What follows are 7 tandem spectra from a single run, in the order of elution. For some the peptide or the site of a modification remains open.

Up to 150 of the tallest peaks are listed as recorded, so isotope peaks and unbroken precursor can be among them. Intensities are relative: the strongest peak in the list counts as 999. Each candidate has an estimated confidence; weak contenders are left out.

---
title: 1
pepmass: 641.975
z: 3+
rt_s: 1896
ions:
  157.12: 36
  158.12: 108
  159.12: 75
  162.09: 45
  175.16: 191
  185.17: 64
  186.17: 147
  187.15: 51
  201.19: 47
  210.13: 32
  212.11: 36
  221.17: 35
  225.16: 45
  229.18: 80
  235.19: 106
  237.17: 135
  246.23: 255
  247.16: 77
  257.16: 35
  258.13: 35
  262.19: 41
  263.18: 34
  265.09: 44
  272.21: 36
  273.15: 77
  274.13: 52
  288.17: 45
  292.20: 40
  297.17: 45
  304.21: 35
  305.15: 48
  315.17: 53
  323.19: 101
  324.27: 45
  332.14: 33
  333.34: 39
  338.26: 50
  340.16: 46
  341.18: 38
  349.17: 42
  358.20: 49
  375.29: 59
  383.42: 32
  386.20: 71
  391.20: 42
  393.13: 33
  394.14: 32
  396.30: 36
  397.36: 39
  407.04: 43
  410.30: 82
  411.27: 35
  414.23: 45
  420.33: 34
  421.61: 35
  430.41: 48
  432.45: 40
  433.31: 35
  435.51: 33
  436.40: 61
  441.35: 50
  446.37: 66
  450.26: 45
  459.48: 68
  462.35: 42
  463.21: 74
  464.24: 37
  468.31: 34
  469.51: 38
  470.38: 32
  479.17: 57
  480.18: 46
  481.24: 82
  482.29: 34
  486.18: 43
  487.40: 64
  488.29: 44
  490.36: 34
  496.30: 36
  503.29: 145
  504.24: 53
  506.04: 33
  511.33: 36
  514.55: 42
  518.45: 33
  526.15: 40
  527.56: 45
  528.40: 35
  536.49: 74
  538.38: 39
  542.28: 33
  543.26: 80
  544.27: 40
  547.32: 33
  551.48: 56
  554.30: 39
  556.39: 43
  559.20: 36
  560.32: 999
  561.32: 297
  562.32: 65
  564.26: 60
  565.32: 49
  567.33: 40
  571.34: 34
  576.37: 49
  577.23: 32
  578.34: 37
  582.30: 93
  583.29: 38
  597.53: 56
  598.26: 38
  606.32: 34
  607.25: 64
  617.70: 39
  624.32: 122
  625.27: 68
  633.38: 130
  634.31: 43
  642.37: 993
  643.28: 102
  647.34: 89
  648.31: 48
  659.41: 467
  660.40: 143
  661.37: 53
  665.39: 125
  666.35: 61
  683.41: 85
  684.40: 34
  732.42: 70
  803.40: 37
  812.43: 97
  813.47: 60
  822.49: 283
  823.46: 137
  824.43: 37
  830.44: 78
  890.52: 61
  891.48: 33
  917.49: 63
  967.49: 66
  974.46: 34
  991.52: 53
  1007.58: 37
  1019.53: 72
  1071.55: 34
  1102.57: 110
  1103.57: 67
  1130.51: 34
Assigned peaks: nothing assigned
Candidate sequences: unidentified

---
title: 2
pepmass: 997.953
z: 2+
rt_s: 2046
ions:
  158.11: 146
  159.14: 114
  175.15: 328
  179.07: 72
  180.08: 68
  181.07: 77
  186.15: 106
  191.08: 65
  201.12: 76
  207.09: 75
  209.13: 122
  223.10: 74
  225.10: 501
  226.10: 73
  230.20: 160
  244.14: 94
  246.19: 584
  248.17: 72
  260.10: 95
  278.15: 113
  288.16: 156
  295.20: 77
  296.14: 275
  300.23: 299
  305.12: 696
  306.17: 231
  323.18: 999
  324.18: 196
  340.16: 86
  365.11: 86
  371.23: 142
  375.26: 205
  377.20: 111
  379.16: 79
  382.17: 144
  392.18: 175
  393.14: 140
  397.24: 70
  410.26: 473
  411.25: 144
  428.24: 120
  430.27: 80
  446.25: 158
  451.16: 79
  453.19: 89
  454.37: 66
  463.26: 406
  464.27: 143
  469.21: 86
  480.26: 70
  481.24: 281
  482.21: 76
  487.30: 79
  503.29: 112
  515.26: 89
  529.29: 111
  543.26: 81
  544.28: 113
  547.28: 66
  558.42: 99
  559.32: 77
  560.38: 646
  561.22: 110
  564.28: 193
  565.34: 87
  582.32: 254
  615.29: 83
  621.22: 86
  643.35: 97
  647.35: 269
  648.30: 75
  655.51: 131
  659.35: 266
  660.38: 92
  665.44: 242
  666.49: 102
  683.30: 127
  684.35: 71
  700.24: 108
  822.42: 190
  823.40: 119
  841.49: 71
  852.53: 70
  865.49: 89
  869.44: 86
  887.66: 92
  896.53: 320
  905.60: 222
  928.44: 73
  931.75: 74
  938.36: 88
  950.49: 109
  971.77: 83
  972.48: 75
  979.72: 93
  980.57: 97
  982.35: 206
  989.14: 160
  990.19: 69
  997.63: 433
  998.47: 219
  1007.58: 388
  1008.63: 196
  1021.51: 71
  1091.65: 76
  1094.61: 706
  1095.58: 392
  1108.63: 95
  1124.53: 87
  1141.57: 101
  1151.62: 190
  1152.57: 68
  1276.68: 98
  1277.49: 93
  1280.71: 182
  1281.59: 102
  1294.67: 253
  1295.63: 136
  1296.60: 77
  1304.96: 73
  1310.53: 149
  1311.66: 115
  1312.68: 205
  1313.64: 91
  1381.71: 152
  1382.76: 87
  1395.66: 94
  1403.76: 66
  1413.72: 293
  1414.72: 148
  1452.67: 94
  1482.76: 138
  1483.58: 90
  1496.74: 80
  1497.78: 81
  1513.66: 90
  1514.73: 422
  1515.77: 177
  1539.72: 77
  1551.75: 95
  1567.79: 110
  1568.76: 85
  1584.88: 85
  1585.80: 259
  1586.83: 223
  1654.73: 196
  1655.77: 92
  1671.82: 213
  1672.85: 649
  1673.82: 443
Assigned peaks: nothing assigned
Candidate sequences: none found

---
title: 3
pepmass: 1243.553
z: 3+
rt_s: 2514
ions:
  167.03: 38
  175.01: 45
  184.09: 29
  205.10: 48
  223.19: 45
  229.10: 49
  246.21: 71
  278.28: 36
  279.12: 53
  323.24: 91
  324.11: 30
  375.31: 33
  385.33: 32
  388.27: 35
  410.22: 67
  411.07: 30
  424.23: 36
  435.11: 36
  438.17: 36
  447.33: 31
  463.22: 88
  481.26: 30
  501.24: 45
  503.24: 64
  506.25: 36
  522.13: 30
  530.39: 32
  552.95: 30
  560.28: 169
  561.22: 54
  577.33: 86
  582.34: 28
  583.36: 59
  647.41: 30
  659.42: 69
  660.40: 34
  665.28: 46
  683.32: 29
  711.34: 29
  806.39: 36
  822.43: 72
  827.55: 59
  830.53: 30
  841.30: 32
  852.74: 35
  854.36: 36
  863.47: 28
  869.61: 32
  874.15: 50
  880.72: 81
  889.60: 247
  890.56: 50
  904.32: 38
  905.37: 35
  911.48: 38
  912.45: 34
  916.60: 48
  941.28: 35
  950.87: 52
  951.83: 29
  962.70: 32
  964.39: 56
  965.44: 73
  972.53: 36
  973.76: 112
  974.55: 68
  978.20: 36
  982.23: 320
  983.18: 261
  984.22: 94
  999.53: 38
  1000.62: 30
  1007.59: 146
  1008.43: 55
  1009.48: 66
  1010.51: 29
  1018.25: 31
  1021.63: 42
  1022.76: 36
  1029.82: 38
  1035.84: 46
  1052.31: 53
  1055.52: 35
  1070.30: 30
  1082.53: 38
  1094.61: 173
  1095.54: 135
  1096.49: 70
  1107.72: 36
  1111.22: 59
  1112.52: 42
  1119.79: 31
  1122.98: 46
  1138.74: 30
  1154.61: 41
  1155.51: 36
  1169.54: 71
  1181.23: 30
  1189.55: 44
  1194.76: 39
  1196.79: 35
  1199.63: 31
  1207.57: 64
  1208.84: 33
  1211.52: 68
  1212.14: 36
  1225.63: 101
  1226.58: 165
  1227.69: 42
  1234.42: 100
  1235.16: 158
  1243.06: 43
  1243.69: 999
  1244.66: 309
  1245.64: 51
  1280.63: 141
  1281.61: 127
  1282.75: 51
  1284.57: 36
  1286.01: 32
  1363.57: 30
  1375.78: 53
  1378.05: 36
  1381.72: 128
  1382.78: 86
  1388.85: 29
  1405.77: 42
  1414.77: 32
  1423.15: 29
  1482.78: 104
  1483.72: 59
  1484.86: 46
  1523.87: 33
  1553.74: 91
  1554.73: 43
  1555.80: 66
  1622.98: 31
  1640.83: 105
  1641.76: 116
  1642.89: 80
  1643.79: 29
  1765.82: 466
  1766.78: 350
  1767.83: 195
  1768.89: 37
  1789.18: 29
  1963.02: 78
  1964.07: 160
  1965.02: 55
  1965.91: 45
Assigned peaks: nothing assigned
Candidate sequences: unidentified

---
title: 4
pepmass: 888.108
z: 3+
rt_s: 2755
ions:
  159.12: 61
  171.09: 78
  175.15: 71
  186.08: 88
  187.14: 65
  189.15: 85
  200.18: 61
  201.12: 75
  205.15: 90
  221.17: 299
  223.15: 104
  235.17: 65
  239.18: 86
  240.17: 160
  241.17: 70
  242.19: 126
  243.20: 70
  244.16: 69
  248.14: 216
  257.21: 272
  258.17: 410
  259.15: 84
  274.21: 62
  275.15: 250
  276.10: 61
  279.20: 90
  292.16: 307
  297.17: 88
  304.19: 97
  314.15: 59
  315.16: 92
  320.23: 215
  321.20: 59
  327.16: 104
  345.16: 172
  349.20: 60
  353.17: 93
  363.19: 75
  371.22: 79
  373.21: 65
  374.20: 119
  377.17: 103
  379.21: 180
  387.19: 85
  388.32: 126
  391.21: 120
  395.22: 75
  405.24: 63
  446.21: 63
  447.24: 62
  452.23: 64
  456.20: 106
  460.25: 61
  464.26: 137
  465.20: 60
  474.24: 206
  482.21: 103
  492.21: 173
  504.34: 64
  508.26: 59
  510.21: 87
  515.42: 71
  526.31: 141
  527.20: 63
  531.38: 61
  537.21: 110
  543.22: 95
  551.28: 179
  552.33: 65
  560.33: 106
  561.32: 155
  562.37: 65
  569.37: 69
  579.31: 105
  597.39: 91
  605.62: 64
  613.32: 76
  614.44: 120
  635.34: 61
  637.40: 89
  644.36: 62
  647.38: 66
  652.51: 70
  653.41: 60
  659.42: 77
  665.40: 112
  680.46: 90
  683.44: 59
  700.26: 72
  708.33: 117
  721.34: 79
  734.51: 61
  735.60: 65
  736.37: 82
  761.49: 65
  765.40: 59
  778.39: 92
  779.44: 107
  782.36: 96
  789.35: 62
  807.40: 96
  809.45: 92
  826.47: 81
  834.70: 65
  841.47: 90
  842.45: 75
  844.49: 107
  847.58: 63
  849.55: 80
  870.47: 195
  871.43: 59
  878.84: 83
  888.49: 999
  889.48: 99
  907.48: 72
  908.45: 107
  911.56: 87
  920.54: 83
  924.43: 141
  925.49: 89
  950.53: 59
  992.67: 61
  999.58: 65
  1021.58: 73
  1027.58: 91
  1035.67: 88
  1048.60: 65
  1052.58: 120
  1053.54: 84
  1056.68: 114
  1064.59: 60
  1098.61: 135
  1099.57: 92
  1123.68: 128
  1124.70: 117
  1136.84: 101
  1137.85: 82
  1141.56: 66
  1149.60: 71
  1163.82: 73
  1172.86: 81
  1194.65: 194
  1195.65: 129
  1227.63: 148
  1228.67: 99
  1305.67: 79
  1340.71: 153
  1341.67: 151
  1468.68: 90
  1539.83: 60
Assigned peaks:
275.15 y2
388.32 y3
551.28 y4
680.46 y5
809.45 y6
924.43 y7
1052.58 y8
1123.68 y9
1194.65 y10
911.56 y15++
1136.84 y19++
221.17 b2
320.23 b3
391.21 b4
841.47 b8
1027.58 b9
1098.61 b10
1227.63 b11
614.44 b11++
1340.71 b12
1468.68 b13
1539.83 b14
1056.68 b19++
257.21 y2-H2O
258.17 y2-NH3
907.48 y7-NH3
373.21 b4-H2O
292.16 a3
999.58 a9
159.12 imm(W)
552.33 y4 13C
925.49 y7 13C
1053.54 y8 13C
1099.57 b10 13C
1195.65 y10 13C
1228.67 b11 13C
1341.67 b12 13C
Candidate sequences:
1. YGVAGQQHWAELQAAKDEEYIQK - 99%
Modified residues: none
Explained intensity: 32%
Bonds covered: 17 of 22
Order not shown by the fragments: Y1-G2, G5-H8, Q22-K23

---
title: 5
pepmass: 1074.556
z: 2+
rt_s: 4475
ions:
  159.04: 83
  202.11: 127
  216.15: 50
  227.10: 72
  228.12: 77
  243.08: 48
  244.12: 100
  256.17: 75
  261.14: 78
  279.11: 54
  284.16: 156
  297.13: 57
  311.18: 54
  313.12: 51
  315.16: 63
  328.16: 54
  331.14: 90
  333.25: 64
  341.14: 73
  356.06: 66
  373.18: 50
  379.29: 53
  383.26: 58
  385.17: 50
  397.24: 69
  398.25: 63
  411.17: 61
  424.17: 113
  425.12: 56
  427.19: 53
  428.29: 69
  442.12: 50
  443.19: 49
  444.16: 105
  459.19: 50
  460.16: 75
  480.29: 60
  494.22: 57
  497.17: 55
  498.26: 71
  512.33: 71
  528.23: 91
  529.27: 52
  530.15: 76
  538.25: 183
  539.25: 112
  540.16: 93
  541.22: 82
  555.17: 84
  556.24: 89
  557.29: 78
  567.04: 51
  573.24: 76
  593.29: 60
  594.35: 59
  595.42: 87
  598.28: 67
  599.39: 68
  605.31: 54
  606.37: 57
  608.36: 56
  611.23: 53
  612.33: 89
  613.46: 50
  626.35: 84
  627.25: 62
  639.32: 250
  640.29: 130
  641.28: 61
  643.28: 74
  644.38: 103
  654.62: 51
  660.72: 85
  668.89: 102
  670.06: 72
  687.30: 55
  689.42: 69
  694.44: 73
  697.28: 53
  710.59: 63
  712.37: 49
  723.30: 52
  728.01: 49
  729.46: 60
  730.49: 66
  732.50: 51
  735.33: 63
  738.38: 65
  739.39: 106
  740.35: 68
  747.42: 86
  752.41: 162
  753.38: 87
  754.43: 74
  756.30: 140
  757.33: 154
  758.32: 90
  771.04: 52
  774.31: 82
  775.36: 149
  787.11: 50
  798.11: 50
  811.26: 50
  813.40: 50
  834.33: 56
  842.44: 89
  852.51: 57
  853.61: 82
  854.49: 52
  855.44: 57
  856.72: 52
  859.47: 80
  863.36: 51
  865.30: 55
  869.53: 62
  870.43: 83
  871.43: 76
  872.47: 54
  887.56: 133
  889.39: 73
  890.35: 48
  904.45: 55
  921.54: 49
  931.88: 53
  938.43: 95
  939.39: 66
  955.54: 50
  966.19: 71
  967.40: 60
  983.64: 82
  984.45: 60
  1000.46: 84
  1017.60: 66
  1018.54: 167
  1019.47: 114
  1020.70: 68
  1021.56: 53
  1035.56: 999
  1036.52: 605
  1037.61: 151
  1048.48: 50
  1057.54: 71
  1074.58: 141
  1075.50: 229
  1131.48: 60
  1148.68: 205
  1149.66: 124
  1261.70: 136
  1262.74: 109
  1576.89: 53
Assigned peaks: nothing assigned
Candidate sequences: no peptide assigned

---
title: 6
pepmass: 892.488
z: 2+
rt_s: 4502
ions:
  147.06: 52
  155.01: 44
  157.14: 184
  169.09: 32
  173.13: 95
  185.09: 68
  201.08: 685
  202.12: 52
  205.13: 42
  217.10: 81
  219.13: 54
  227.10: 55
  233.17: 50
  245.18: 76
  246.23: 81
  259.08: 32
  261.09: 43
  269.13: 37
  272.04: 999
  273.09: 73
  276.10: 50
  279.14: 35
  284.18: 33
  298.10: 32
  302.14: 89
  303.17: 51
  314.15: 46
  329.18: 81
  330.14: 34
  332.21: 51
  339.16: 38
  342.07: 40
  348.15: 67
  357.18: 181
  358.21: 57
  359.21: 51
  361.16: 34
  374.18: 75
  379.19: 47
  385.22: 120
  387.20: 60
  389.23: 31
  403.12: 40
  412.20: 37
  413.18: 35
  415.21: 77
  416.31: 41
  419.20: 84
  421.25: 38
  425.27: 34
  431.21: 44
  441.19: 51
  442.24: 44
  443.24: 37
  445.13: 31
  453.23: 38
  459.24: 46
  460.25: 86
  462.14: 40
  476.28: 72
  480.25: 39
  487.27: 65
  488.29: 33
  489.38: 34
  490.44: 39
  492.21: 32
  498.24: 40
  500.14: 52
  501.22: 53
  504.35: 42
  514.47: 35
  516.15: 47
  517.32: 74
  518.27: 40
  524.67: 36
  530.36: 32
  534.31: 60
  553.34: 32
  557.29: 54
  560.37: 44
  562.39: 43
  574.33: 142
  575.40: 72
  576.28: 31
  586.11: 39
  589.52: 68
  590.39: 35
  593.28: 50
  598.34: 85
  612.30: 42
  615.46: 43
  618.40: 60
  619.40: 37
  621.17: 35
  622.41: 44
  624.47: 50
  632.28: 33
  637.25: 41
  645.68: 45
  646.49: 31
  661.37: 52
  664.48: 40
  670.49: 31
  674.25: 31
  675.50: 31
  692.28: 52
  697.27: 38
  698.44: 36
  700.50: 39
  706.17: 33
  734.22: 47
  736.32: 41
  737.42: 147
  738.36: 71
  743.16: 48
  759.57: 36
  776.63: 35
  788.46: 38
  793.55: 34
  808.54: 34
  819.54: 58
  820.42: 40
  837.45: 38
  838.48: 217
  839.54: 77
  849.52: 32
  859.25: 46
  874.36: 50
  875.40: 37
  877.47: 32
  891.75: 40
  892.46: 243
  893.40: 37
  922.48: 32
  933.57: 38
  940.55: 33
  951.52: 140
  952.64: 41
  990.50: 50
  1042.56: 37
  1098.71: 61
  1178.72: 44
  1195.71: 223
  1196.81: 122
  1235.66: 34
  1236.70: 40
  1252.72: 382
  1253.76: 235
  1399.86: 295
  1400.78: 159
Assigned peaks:
147.06 y1
246.23 y2
460.25 y4
574.33 y5
737.42 y6
838.48 y7
951.52 y8
1098.71 y9
1195.71 y10
598.34 y10++
1252.72 y11
1399.86 y12
201.08 b2
272.04 b3
385.22 b4
557.29 y5-NH3
933.57 y8-H2O
1235.66 y11-NH3
173.13 a2
357.18 a4
504.35 a5
575.40 y5 13C
738.36 y6 13C
839.54 y7 13C
952.64 y8 13C
1196.81 y10 13C
1253.76 y11 13C
1400.78 y12 13C
Candidate sequences:
1. AEAIFGPFLTYNTLVK - 99%
Modified residues: none
Explained intensity: 46%
Bonds covered: 13 of 15
Order not shown by the fragments: A1-E2, T13-L14

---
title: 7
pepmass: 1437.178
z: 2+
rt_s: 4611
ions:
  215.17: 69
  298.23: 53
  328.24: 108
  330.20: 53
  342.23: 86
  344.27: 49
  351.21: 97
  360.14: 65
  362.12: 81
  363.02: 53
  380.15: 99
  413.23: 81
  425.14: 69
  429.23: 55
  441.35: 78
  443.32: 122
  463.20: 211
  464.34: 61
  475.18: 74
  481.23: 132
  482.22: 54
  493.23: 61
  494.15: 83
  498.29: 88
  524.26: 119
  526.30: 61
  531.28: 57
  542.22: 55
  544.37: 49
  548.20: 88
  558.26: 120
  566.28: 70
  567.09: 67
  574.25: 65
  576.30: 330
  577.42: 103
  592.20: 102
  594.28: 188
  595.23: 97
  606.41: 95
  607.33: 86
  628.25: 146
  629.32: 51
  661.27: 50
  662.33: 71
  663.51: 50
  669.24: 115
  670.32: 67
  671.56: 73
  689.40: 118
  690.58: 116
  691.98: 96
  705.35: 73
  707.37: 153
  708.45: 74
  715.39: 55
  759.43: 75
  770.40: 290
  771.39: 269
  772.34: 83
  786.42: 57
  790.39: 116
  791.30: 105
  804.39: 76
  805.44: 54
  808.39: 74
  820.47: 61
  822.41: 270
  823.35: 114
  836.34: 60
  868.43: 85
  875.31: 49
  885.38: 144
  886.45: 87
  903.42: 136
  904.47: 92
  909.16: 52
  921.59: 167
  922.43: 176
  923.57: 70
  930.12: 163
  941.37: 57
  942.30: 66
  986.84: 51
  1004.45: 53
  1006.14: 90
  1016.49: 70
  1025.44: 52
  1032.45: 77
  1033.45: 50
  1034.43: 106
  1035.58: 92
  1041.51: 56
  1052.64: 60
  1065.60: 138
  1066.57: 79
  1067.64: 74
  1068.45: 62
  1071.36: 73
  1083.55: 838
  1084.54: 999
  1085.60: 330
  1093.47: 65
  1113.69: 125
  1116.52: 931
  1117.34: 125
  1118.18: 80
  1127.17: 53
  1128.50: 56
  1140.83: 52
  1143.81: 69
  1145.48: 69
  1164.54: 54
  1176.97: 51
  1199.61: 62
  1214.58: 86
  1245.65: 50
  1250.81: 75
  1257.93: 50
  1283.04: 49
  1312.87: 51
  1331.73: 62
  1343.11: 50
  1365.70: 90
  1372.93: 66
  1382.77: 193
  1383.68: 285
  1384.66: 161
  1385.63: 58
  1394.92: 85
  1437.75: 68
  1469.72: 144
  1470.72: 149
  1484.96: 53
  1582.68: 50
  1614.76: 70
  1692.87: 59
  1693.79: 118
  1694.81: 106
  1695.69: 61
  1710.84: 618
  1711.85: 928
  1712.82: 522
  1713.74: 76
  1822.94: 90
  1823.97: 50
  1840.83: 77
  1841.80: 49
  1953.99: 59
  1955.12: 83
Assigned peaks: nothing assigned
Candidate sequences: no confident match

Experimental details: The sample was taken from Trypanosoma brucei. Proteolysis: trypsin. Acquisition: HCD on Orbitrap Fusion Lumos. Fragment m/z values are accurate only to about 0.5.